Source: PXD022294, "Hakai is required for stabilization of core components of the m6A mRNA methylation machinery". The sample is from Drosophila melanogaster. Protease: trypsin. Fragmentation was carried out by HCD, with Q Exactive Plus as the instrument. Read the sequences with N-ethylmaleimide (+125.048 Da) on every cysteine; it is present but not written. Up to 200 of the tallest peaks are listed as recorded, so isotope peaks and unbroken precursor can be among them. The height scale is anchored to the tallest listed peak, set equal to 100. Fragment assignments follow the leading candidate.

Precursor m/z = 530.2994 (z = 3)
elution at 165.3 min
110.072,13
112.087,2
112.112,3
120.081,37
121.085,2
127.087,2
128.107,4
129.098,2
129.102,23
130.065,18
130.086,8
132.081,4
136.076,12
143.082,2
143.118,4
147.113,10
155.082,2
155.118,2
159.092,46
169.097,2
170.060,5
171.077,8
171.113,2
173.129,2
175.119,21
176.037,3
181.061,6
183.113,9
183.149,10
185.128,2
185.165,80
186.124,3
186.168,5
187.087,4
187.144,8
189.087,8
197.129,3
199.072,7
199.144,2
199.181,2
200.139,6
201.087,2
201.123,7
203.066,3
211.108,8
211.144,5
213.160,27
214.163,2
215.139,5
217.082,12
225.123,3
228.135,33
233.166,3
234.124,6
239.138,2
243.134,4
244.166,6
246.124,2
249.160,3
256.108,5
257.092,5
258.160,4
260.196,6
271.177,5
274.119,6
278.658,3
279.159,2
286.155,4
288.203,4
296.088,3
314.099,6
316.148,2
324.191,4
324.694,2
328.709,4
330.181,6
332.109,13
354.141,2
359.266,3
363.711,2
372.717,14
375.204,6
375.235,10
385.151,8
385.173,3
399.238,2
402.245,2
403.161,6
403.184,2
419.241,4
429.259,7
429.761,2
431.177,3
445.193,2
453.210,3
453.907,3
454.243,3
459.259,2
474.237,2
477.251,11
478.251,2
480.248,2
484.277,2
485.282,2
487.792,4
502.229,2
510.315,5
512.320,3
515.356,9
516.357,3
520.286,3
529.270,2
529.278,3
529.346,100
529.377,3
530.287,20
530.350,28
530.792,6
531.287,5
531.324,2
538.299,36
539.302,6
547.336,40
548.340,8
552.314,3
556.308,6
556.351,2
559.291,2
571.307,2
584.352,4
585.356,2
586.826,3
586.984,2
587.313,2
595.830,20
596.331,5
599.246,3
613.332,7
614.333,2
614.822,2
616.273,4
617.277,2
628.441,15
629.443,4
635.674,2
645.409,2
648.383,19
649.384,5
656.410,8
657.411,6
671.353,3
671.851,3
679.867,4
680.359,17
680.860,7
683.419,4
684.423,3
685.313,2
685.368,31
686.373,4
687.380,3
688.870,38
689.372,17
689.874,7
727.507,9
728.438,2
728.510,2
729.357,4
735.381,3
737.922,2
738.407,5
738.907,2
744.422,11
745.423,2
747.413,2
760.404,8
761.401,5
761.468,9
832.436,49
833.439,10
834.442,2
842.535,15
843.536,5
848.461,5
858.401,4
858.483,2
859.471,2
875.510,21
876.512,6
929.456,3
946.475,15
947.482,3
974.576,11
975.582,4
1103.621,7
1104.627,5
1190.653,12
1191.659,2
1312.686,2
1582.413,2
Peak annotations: y1 +K 147.113; y4 +PFR 547.336; y5 +T 648.383; y6 +L 761.468; y7 +N 875.510; y8 +V 974.576; y8^2+ 487.792; y9 +E 1103.621; y9^2+ 552.314; y10 +S 1190.653; y10^2+ 595.830; y11^2+ +W 688.870; y12^2+ +V 738.407; b2 +IV 213.160; b3 +W 399.238; y1-H2O 129.102; y1-NH3 130.086; y7-NH3 858.483; y10-H2O^2+ 586.826; y11-H2O^2+ 679.867; y11-NH3^2+ 680.359; a2 185.165; int. LT-CO 187.144; int. SE-CO 189.087; int. LT-H2O 197.129; int. SE-H2O 199.072; int. NL-CO 200.139; int. LT 215.139; int. SE 217.082; int. NL 228.135; int. WS-CO 246.124; int. WS-H2O 256.108; int. VW-CO 258.160; int. WS 274.119; int. VW 286.155; int. SEV 316.148; int. WSE-H2O 385.151; int. WSE 403.161; int. LTPF 459.259; int. VWSE 502.229; R-NH3 immonium 112.087; F immonium 120.081; W immonium 159.092; F immonium M+1 121.085; a2 M+1 186.168; b2 M+1 214.163; y4 M+1 548.340; y10^2+ M+1 596.331; y5 M+1 649.384; y11-NH3^2+ M+1 680.860; y11^2+ M+1 689.372; y11^2+ M+2 689.874; y12^2+ M+1 738.907; y7 M+1 876.512; y8 M+1 975.582; y9 M+1 1104.627; y10 M+1 1191.659
Suggested sequence: IVWSEVNLTPFRK
Estimated confidence: almost certain
Modifications: none; Calculated monoisotopic mass: 1587.8773 Da; Precursor mass error: -0.6 ppm; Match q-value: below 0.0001; Protein match: RNA helicase (DmRH5, Q8MZI3); Protein positions: 107-119; Taxon: Drosophila melanogaster; Order taken from the database: P10-R12